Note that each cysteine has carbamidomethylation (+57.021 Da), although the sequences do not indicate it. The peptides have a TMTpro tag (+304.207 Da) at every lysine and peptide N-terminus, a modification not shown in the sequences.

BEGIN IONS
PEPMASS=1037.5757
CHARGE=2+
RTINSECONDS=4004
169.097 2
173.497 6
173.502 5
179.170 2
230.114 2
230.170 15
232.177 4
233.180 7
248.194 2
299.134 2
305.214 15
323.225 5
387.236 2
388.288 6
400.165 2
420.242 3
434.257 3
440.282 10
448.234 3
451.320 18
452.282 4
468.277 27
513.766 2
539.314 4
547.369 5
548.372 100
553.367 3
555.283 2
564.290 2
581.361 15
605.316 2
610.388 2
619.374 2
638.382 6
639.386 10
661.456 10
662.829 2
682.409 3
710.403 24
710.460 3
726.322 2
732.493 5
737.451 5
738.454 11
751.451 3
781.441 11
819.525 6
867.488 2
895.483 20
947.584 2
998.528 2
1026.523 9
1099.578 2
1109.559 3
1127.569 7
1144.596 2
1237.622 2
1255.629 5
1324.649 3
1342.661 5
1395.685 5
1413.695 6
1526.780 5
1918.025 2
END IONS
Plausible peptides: {"YLEANMTQSALPK": "confident"}
Mods: only the fixed ones; Chemical formula: C80[13C]14H154N18[15N]4O27S; Bond coverage: 12 of 12
Annotation: 230.114: internal TQ; 305.214: whole tag; 440.282: a1; 451.320: y1; 468.277: b1; 548.372: y2; 553.367: a2; 581.361: b2; 661.456: y3; 682.409: a3; 710.403: b3; 732.493: y4; 781.441: b4; 819.525: y5; 867.488: a5; 895.483: b5; 947.584: y6; 998.528: a6; 1026.523: b6; 1099.578: a7; 1109.559: b7-H2O; 1127.569: b7; 1237.622: b8-H2O; 1255.629: b8; 1324.649: b9-H2O; 1342.661: b9; 1395.685: b10-H2O; 1413.695: b10; 1526.780: b11

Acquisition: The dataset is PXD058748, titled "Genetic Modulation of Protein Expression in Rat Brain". Taxon: Rattus norvegicus. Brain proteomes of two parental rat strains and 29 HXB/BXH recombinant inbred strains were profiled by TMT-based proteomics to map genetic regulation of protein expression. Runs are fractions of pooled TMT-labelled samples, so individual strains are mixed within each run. Sample details: material: whole brain. Digestion of the proteins employed trypsin. Run on Orbitrap Fusion, fragmented with HCD.